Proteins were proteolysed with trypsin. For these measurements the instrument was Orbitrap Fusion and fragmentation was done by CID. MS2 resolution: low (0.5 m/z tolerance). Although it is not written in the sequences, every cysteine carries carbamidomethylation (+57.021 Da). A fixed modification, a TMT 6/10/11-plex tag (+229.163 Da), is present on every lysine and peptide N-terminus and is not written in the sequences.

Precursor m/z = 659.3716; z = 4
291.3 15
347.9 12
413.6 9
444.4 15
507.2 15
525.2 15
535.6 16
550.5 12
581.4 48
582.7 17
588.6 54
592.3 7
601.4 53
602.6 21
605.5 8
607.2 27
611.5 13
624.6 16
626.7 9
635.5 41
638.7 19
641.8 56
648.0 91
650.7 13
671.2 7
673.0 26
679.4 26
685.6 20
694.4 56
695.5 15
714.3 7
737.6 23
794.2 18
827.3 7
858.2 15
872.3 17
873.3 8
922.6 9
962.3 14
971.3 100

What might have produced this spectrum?
TIHLPEQLKEDGTLPTNNR
ID confidence: 99%

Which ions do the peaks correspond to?
b3 2+ = 291.3, b4 2+ = 347.9, b2 = 444.4, b9 3+ = 507.2, b3 = 581.4, b11 3+ = 588.6, y5 = 601.4, y15 3+ = 648.0, y16 3+ = 685.6, b4 = 694.4, b4 isotope = 695.5, y6 = 714.3, y11 2+ = 737.6, y12 2+ = 794.2, y13 2+ = 858.2, y8 = 872.3, y8 isotope = 873.3, y14 2+ = 922.6, y15 2+ = 971.3

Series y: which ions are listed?
y5, y6, y8, y11, y12, y13, y14, y15 and y16.

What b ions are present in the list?
b2, b3, b4, b9 and b11.